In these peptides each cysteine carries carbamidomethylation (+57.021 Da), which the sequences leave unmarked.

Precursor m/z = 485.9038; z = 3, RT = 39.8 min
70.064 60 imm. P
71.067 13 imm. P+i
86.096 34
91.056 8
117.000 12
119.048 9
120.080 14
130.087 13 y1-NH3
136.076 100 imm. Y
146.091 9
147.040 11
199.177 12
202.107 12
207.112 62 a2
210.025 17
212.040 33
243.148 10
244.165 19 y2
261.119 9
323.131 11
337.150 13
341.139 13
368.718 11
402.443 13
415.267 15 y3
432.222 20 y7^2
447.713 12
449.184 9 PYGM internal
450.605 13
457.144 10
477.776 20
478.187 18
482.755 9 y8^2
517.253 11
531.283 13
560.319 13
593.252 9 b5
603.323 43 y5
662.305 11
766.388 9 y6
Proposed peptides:
  AYEQTPYGMK[+43.0058]PK	80%
  AYEQTPYGMKPK[+43.0058]	10%
The fragments leave the site open.
Protein match: Large ribosomal subunit protein uL3 (rplC, I3R7Q9)
Observed mass: 1454.690 Da

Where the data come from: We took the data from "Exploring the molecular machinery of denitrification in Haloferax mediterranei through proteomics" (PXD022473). Sample organism: Haloferax mediterranei ATCC 33500. Sample details: strain: R-4 (ATCC 33500); material: membrane fraction (detergent micelles); genotype: wild type; treatment: anaerobic with 50 mM nitrate (denitrifying); time: 6 days anaerobic incubation; medium: 20% salt water with 0.5% yeast extract; extract: Triton X-100 solubilised membrane proteins; method: reversed-phase peptide LC, positive ESI QTOF, Auto MS/MS. The proteins had been digested by trypsin. Fragmentation: CID.